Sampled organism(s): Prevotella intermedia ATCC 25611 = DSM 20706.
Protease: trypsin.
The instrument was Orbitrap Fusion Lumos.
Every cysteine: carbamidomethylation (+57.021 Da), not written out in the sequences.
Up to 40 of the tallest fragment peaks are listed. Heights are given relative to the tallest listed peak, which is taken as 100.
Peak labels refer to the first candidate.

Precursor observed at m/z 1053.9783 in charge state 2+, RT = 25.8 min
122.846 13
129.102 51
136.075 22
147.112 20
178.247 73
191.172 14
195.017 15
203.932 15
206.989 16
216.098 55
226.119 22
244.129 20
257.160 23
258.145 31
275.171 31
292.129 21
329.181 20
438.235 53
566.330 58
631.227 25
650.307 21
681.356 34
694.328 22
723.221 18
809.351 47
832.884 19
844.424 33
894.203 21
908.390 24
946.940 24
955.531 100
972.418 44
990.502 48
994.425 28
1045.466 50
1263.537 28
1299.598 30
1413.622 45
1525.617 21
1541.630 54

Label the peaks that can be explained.
147.112 = y1 | 275.171 = y2 | 438.235 = y3 | 566.330 = y4 | 681.356 = y5 | 844.424 = y6 | 1413.622 = y10 | 216.098 = b2 | 329.181 = b3 | 694.328 = b6 | 809.351 = b7 | 972.418 = b8 | 1263.537 = b10 | 1541.630 = b12 | 129.102 = y1-H2O | 257.160 = y2-H2O | 258.145 = y2-NH3 | 908.390 = b14-NH3 2+ | 1045.466 = precursor-NH3 2+ | 244.129 = int(DK) | 292.129 = int(YQ) | 136.075 = immonium Y

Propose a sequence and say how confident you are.
TNLNNHDYYQYDKYQK, very strong

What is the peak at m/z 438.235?
The m/z 438.235 peak is y3, meaning the last 3 residues (YQK), charge 1+.

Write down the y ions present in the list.
y1, y2, y3, y4, y5, y6 and y10.